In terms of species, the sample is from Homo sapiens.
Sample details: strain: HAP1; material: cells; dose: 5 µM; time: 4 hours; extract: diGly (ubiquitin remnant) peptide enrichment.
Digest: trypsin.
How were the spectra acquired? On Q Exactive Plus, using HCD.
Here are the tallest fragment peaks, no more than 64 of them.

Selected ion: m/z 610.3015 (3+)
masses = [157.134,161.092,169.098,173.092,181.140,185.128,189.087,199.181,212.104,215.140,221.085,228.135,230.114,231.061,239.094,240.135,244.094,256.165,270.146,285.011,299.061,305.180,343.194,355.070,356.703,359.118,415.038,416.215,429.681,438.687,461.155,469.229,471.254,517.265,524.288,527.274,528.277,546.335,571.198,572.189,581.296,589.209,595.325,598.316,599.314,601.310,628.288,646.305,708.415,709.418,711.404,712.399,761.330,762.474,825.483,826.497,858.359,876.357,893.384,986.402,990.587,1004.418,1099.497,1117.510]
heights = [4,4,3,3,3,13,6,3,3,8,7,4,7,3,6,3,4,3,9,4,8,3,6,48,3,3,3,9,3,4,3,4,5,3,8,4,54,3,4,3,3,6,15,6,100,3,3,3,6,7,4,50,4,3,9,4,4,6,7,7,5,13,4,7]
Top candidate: TSVQTEDDQLIAGQSAR(+10) (0.99)
Modifications: a heavy SILAC label on R17 | Molecular formula: C67[13C]6H123N19[15N]4O31 | Calculated mass: 1827.8838 Da | Matched intensity: 62% | Backbone bonds with an ion: 14 of 16 | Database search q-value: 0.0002 | Measured neutral mass: 1827.883 Da
Fragment annotation: 161.092: a2, 185.128: y1, 189.087: b2, 212.104: int(QT-H2O), 228.135: int(VQ), 230.114: int(QT), 231.061: int(DD), 244.094: int(DQ), 256.165: y2, 270.146: b3-H2O, 343.194: y3, 356.703: y7²⁺, 359.118: int(DDQ), 416.215: b4, 461.155: int(TEDD), 471.254: y4, 517.265: b5, 528.277: y5, 599.314: y6, 628.288: b6-H2O, 646.305: b6, 712.399: y7, 761.330: b7, 825.483: y8, 876.357: b8, 986.402: b9-H2O, 1004.418: b9, 1099.497: b10-H2O, 1117.510: b10